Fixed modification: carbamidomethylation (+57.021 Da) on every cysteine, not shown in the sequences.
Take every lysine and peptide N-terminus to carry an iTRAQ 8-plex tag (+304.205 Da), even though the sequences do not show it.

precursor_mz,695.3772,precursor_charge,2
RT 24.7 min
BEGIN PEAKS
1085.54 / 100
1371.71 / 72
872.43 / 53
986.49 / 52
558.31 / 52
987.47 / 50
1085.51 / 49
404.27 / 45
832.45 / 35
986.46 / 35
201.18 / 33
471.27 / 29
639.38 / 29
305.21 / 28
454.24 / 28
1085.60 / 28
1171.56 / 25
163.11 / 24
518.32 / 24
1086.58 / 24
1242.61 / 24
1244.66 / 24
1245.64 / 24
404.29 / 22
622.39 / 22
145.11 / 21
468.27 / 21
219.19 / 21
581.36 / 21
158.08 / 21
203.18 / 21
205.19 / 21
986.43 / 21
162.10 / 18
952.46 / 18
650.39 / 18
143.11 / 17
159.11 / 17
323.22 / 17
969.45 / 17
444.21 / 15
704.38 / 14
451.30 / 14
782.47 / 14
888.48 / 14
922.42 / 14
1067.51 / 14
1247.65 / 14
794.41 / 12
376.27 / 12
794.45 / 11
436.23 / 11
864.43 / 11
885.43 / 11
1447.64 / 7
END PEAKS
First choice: VNWQSPAGAR
Match confidence: probable
Modifications: only the fixed ones | Molecular formula: C54[13C]7H96N19[15N]O17 | Intensity explained: 23% | Bonds covered: 4 of 9 | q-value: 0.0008 | Source protein: Transmembrane protein 177 (TMEM177, A0ABI7WSD3) | Protein positions: 129-138 | Measured neutral mass: 1388.740 Da | Stretches of unproven order: W3-Q4, P6-R10
Labelled peaks:
- 305.21: whole tag
- 454.24: y_5-NH3
- 471.27: y_5
- 518.32: b_2
- 558.31: y_6
- 832.45: b_4
- 872.43: y_8
- 969.45: y_9-NH3
- 986.49: y_9

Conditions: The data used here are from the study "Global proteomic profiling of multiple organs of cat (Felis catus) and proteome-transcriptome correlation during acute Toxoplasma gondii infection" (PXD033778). The sample was taken from Felis catus. The sample: time: 7 days post-infection. Cleaved with trypsin. Which instrument? TripleTOF 5600.